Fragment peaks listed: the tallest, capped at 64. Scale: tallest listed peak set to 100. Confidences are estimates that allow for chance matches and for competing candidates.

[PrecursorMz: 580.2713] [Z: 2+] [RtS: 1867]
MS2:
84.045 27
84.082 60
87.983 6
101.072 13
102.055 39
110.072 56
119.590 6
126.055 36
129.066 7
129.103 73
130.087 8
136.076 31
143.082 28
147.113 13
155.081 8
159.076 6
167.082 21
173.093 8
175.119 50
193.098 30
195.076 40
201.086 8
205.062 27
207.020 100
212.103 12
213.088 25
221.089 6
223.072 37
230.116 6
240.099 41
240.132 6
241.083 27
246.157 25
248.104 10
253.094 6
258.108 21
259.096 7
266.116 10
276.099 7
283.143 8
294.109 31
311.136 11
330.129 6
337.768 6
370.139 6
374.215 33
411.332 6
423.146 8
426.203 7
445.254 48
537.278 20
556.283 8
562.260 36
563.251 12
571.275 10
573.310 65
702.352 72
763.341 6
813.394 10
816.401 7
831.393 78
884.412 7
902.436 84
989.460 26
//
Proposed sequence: (ac)-QSAEEQAQAR
P(correct): 0.99
Next best: n/a
Mods: acetylation on the N-terminus; Monoisotopic mass: 1158.5265 Da; Precursor mass error: +1.3 ppm; Protein: Plectin (PLEC, Q15149); Protein positions: 2256-2265; Organism: Homo sapiens; Residues the ladder does not order: none
Fragment matches: Imm-E-H2O = 84.045, Imm-Q = 101.072, Imm-E = 102.055, a1 = 143.082, internal SA = 159.076, internal AE-CO = 173.093, y1 = 175.119, internal AE = 201.086, a2 = 230.116, b2-H2O = 240.099, b2-NH3 = 241.083, y2 = 246.157, b2 = 258.108, b3-H2O = 311.136, internal AEE = 330.129, y3 = 374.215, y4 = 445.254, y5-NH3 = 556.283, y5 = 573.310, y6 = 702.352, y7-H2O = 813.394, y7 = 831.393, y8-H2O = 884.412, y8 = 902.436, y9 = 989.460

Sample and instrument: Sample source (organism): Homo sapiens. Recorded for this sample: strain: OVISE; material: cultured cells; genotype: ARID1A mutant with tet-inducible wild-type ARID1A; treatment: doxycycline (ARID1A induction); dose: 1 µg/ml; time: 96 h; medium: RPMI 1640 with 10% fetal calf serum. The digesting enzyme was trypsin. The method of fragmentation was HCD.